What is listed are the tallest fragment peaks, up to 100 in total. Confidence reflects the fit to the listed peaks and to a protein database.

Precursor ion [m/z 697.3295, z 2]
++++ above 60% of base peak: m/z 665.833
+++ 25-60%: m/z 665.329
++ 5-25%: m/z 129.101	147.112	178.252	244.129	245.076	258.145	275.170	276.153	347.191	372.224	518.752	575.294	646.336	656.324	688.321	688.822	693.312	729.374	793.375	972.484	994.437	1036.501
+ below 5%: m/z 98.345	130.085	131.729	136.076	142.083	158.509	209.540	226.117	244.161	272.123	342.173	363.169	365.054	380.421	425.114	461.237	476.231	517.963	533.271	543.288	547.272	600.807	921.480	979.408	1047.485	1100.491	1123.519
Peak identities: 147.112 y1; 276.153 y2; 347.191 y3; 476.231 y4; 547.272 y5; 646.336 y6; 793.375 y7; 921.480 y8; 461.237 y8++; 1036.501 y9; 518.752 y9++; 575.294 y10++; 245.076 b2; 1047.485 b9; 129.101 y1-H2O; 130.085 y1-NH3; 258.145 y2-H2O; 729.374 y7-CH4SO; 1100.491 b10-H2O; 665.329 parent-CH4SO++; 688.321 parent-H2O++; 688.822 parent-NH3++; 272.123 int(AEA)
Match: EDIDKM[Oxidation]VAEAEK
Estimated confidence: 99%
Mods: oxidation on M6 | Elemental formula: C57H96N14O24S | Mass error: +0.1 ppm | Stretches of unproven order: E1-D2

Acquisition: Sample details: organism: Saccharomyces cerevisiae. Proteins were digested with trypsin. The fragmentation method was HCD.